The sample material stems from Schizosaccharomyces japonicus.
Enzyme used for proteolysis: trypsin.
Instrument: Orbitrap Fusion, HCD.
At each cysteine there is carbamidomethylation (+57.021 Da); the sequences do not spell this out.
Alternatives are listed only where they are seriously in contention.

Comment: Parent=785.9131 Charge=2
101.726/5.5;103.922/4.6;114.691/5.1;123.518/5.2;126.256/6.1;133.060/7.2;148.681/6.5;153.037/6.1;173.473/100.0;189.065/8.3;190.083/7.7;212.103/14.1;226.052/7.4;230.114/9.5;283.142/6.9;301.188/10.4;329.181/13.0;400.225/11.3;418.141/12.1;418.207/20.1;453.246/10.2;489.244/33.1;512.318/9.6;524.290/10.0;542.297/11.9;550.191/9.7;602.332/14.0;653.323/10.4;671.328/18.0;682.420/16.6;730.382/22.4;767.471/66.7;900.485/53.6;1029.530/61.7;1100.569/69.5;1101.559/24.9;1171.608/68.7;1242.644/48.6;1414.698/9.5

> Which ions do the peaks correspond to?
y4 (418.207), y5 +A (489.244), y6 +L (602.332), y7 +Q (730.382), y9 +LG (900.485), y10 +E (1029.530), y11 +A (1100.569), y12 +A (1171.608), y13 +A (1242.644), b3 +GTA (230.114), b4 +V (329.181), b5 +A (400.225), b7 +AA (542.297), b8 +E (671.328), b3-18 (212.103), b6-18 (453.246), b7-18 (524.290), b8-18 (653.323), a4 (301.188)

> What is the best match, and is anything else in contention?
GTAVAAAELGQLAGADR
Probability correct: 99%

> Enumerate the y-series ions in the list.
y4, y5, y6, y7, y9, y10, y11, y12 and y13.